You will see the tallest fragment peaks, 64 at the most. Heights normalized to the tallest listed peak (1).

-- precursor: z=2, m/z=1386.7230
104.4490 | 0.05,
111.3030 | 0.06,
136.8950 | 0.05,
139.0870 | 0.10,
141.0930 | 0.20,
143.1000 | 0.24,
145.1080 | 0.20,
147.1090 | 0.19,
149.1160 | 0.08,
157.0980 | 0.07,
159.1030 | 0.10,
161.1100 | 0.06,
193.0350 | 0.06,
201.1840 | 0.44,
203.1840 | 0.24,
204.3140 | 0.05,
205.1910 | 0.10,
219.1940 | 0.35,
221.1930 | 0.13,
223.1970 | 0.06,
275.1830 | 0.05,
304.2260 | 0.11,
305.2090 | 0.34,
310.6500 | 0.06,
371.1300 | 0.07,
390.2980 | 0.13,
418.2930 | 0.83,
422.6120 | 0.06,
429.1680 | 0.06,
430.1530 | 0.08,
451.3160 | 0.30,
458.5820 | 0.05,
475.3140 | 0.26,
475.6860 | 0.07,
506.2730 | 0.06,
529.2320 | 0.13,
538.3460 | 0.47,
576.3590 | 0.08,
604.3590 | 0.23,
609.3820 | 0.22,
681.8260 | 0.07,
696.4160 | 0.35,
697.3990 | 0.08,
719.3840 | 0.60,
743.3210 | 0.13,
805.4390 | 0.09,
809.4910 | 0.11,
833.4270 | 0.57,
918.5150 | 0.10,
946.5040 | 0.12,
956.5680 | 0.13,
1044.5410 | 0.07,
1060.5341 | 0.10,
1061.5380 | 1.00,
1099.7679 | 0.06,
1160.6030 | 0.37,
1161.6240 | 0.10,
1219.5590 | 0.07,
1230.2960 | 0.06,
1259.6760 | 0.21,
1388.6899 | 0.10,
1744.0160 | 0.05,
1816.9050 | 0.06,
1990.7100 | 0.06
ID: [iTRAQ8plex]-LGEDNIN[Deamidated]VVEGNEQFISASK[iTRAQ8plex]
Reliability: 0.99
Competing matches: none
PTMs: an iTRAQ 8-plex tag on the N-terminus, deamidation on N7 and an iTRAQ 8-plex tag on K20
Elemental formula: C106[13C]14H194N30[15N]2O42
Calculated mass: 2771.4439 Da
Precursor error: -4.5 ppm
Protein match: Serine protease 1 (PRSS1, P00760)
Neutral mass: 2771.431 Da
Assigned peaks: 451.3160 y1, 538.3460 y2, 609.3820 y3, 696.4160 y4, 809.4910 y5, 956.5680 y6, 418.2930 b1, 475.3140 b2, 604.3590 b3, 719.3840 b4, 833.4270 b5, 946.5040 b6, 1061.5380 b7, 1160.6030 b8, 1259.6760 b9, 1816.9050 b14, 390.2980 a1, 576.3590 a3, 918.5150 a6, 429.1680 int(GNEQ), 430.1530 int(EGNE), 305.2090 intact tag

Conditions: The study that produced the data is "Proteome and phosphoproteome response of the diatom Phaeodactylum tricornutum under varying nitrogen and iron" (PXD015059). Source species: Phaeodactylum tricornutum. Conditions of this sample: material: cells. Protein cleavage by trypsin. Acquisition was done on LTQ Orbitrap Velos.